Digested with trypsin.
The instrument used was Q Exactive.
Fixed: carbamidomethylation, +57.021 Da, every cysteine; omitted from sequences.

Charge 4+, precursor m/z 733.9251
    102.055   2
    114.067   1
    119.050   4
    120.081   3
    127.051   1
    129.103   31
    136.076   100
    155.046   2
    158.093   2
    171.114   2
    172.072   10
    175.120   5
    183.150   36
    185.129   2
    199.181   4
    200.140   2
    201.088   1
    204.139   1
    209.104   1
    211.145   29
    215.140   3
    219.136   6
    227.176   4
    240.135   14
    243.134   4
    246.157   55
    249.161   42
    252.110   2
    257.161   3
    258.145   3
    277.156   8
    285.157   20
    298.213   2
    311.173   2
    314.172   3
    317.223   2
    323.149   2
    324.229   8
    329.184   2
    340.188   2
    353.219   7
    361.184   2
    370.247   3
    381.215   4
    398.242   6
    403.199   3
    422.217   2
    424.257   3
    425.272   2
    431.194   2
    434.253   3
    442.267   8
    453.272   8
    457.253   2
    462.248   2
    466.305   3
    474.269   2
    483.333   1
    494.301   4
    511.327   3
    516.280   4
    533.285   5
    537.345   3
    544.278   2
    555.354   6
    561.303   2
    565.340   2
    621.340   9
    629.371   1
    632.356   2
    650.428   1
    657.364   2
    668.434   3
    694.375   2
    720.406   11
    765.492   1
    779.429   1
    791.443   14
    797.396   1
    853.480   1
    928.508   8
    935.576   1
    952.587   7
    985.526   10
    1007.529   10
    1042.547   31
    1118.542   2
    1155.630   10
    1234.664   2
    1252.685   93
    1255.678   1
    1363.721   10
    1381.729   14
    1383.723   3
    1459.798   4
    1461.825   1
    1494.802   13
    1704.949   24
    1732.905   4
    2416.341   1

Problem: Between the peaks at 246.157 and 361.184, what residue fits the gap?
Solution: The residue mass of aspartate (D) is 115.027, which matches the gap of 115.027.

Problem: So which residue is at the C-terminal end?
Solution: Arginine [R].

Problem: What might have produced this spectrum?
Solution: YLGNLLLAEKIPIIEPIGGHAVFLDAR
Probability correct: 99%

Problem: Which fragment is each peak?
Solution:
immonium Y: 136.08
y12: 1252.69
y2: 246.16
a2: 249.16
internal-IP-CO: 183.15
y10: 1042.55
internal-IP: 211.15
y16: 1704.95
internal-LGN: 285.16
y13: 1381.73
y7: 791.44
internal-EK-H2O: 240.14
y14: 1494.80
y6: 720.41
y11: 1155.63
y9: 985.53
internal-GN: 172.07
y13-H2O: 1363.72
y5: 621.34
internal-IPI: 324.23
internal-LAEK: 442.27
b2: 277.16
internal-PIIE: 453.27
y8: 928.51
internal-LGNL: 398.24
y1: 175.12
internal-PIGGHA: 533.29
internal-LL: 227.18
internal-LL-CO: 199.18
internal-IE: 243.13
internal-EK: 258.15
internal-LAE: 314.17
internal-IE-CO: 215.14
immonium F: 120.08
y9+++: 329.18
y4: 474.27
internal-GGH: 252.11
internal-PIGGH: 462.25
y1-NH3: 158.09
immonium E: 102.06
b5: 561.30
internal-LLA: 298.21
b5-NH3: 544.28
internal-GGHA: 323.15
y5++: 311.17
b4-NH3: 431.19
y12-H2O: 1234.66
internal-LA: 185.13
y3: 361.18
internal-IEP: 340.19
b6-NH3: 657.36
internal-LG: 171.11
internal-HA: 209.10
internal-AE: 201.09